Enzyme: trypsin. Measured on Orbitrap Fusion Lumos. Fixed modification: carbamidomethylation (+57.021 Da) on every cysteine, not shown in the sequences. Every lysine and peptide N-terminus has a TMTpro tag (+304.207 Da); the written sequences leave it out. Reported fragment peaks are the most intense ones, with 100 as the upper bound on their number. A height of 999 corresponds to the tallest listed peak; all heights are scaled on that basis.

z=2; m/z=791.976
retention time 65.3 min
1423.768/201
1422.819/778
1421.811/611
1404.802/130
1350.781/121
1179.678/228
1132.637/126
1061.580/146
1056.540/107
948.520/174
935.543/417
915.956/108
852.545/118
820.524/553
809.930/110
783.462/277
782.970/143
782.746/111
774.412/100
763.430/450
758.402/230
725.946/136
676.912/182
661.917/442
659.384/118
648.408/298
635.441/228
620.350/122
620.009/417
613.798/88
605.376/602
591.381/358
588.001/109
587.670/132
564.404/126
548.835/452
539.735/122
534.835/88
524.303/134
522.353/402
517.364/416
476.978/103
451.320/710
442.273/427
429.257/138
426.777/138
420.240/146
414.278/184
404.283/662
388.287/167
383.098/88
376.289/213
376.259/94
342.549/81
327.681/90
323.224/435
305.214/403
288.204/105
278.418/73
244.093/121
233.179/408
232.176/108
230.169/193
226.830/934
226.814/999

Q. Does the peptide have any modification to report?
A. Yes, specifically deamidation on N4.

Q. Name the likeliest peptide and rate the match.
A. VLMN[Deamidated]GQIAK (confidence 0.99)

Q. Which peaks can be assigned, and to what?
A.
305.214 tag ion
376.289 a1
404.283 b1
451.320 y1
517.364 b2
522.353 y2
635.441 y3
648.408 b3
763.430 b4
782.970 precursor-18^2+
783.462 precursor-17^2+
820.524 y5
935.543 y6
948.520 b6
1061.580 b7
1132.637 b8
1179.678 y8

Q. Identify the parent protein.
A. Lipoprotein (Bd0813, Q6MPN5), residues 310 to 318.

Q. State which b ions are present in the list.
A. b1, b2, b3, b4, b6, b7 and b8.